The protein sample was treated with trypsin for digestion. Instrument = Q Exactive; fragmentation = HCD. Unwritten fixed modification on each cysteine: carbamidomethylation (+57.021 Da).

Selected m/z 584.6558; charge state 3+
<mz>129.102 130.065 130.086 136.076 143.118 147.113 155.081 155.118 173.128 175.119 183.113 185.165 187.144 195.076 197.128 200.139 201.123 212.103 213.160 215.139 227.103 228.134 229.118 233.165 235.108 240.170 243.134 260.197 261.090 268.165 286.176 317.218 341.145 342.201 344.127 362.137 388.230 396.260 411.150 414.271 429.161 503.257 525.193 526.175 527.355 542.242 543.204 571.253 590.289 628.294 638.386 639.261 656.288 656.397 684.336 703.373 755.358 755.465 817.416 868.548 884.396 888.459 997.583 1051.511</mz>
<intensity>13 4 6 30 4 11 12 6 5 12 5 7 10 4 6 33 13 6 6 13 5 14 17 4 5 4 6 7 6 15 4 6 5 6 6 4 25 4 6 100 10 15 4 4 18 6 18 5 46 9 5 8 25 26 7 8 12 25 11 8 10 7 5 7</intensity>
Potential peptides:
  NPESDLVEIVEIPGLK, probability 99%
Modifications: none | Precursor mass error: +5.9 ppm | Bonds covered: 13 of 15 | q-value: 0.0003 | Precursor neutral mass: 1750.946 Da
Labelled peaks:
- 129.102: y(1)-H2O
- 130.086: y(1)-NH3
- 147.113: y(1)
- 155.081: internal PG
- 185.165: internal LV-CO
- 195.076: b(2)-NH3
- 201.123: internal DL-CO
- 212.103: b(2)
- 213.160: internal LV
- 215.139: internal EI-CO
- 227.103: internal PE
- 229.118: internal DL
- 243.134: internal EI
- 260.197: y(2)
- 268.165: internal IPG
- 317.218: y(3)
- 341.145: b(3)
- 342.201: internal LVE
- 396.260: y(4)-H2O
- 411.150: b(4)-NH3
- 414.271: y(4)
- 429.161: internal PESD
- 525.193: b(5)-H2O
- 526.175: b(5)-NH3
- 527.355: y(5)
- 542.242: internal PESDL
- 543.204: b(5)
- 628.294: a(6)
- 638.386: y(6)-H2O
- 639.261: b(6)-NH3
- 656.288: b(6)
- 656.397: y(6)
- 755.358: b(7)
- 755.465: y(7)
- 868.548: y(8)
- 884.396: b(8)
- 997.583: y(9)